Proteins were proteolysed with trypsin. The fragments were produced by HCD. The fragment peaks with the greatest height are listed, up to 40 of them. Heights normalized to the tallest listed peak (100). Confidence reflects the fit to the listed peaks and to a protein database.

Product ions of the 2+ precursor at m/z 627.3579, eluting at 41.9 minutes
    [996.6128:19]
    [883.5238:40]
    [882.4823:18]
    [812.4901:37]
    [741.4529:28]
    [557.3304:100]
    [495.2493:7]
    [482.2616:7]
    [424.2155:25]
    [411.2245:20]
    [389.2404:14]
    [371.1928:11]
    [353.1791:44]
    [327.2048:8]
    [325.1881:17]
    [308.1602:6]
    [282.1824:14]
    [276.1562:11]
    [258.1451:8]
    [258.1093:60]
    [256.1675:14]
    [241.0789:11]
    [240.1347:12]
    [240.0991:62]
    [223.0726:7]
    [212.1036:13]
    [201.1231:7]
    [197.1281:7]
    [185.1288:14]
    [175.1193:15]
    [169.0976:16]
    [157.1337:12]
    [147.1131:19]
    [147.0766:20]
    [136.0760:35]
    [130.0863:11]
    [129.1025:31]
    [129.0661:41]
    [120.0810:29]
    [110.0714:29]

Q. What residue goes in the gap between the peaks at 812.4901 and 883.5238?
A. Gap 71.0337: alanine (A), residue mass 71.0371.

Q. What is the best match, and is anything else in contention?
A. EQLAAIAPALEK
Probability: 0.99

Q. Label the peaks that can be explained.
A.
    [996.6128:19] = y10+
    [883.5238:40] = y9+
    [882.4823:18] = none
    [812.4901:37] = y8+
    [741.4529:28] = y7+
    [557.3304:100] = y5+
    [495.2493:7] = none
    [482.2616:7] = none
    [424.2155:25] = b4-H2O+
    [411.2245:20] = PALE internal
    [389.2404:14] = y3+
    [371.1928:11] = b3+
    [353.1791:44] = b3-H2O+
    [327.2048:8] = AAIA internal
    [325.1881:17] = none
    [308.1602:6] = none
    [282.1824:14] = IAP internal
    [276.1562:11] = y2+
    [258.1451:8] = y2-H2O+
    [258.1093:60] = b2+
    [256.1675:14] = LAA internal
    [241.0789:11] = none
    [240.1347:12] = APA internal
    [240.0991:62] = b2-H2O+
    [223.0726:7] = none
    [212.1036:13] = none
    [201.1231:7] = none
    [197.1281:7] = none
    [185.1288:14] = LA internal
    [175.1193:15] = none
    [169.0976:16] = AP internal
    [157.1337:12] = LA-CO internal
    [147.1131:19] = y1+
    [147.0766:20] = none
    [136.0760:35] = none
    [130.0863:11] = y1-NH3+
    [129.1025:31] = y1-H2O+
    [129.0661:41] = none
    [120.0810:29] = none
    [110.0714:29] = none

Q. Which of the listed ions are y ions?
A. y1, y2, y3, y5, y7, y8, y9 and y10.